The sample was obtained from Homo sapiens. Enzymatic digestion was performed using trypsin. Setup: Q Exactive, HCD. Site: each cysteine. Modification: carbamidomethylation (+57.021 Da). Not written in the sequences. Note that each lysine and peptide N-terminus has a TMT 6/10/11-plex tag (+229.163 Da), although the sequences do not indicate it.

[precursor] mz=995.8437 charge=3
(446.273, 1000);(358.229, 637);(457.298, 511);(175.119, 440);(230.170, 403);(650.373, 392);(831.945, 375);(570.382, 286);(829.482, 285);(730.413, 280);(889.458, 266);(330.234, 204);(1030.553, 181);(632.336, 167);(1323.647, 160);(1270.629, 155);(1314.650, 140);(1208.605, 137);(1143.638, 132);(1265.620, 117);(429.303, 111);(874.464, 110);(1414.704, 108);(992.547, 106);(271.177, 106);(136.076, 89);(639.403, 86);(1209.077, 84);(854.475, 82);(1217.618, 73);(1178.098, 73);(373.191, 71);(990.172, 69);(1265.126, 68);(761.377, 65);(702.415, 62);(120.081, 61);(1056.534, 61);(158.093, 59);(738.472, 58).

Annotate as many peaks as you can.
175.12 -> y1 +R, 446.27 -> y4 +SAI, 632.34 -> y6 +AD, 761.38 -> y7 +E, 874.46 -> y8 +L, 1030.55 -> y10 +GV, 1143.64 -> y11 +L, 650.37 -> y12^2 +R, 831.95 -> y15^2 +FTD, 889.46 -> y16^2 +D, 1265.13 -> y22^2, 1314.65 -> y23^2 +V, 358.23 -> b1 +Q, 457.30 -> b2 +V, 570.38 -> b3 +I, 730.41 -> b4 +C, 829.48 -> b5 +V, 992.55 -> b6 +Y, 1323.65 -> b9 +TDD, 1056.53 -> b16^2, 1270.63 -> b20^2, 158.09 -> y1-NH3, 271.18 -> y2-NH3, 330.23 -> a1, 429.30 -> a2, 702.42 -> a4, 990.17 -> prec-NH3^3, 373.19 -> internal VIC, 120.08 -> immonium F, 136.08 -> immonium Y, 230.17 -> intact tag, 1265.62 -> y22^2 13C

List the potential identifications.
QVICVYTDDFTDRLGVLEADSAIR (firm)